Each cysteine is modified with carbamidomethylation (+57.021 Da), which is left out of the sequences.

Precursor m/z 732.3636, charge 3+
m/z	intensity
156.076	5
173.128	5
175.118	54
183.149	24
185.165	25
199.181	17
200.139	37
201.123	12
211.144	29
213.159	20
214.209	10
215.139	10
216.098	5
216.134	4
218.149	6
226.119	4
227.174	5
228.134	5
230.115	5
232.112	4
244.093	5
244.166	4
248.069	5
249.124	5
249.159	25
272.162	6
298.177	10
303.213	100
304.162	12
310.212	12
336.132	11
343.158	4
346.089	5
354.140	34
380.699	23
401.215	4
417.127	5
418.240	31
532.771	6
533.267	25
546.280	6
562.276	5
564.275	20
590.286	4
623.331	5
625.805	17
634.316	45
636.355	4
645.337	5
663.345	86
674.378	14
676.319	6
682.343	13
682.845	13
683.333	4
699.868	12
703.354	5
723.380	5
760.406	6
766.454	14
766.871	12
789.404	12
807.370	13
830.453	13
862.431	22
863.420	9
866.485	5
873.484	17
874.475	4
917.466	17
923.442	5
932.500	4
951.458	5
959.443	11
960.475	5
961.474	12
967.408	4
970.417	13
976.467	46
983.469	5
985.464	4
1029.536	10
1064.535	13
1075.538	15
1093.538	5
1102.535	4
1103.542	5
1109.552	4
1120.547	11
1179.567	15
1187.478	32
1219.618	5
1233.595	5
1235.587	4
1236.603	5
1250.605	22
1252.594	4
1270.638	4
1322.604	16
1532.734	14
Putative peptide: TDHPLVPISCVNEVTN(+0.98)DKR (prob. 99%)
Molecular formula: C92H151N27O33S; Mass error: +0.1 ppm; Matched intensity: 58%; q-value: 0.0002; Neutral mass: 2194.069 Da
Fragment matches: 175.118: y1, 303.213: y2, 418.240: y3, 533.267: y4, 634.316: y5, 862.431: y7, 976.467: y8, 1075.538: y9, 1322.604: y11, 1532.734: y13, 766.871: y13++, 354.140: b3, 564.275: b5, 663.345: b6, 760.406: b7, 380.699: b7++, 873.484: b8, 1120.547: b10, 1219.618: b11, 401.215: y3-NH3, 959.443: y8-NH3, 336.132: b3-H2O, 645.337: b6-H2O, 1102.535: b10-H2O, 173.128: int. IS-CO, 183.149: int. PL-CO, 185.165: int. LV-CO, 201.123: int. IS, 211.144: int. PL, 213.159: int. LV, 216.098: int. NE-CO, 244.093: int. NE, 248.069: int. SC, 298.177: int. PIS, 310.212: int. PLV, 343.158: int. VNE, 1103.542: b10-H2O 13C

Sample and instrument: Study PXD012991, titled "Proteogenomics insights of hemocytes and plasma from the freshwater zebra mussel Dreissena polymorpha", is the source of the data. Species of origin: Dreissena polymorpha. For digestion, trypsin was used. The data come from Q Exactive.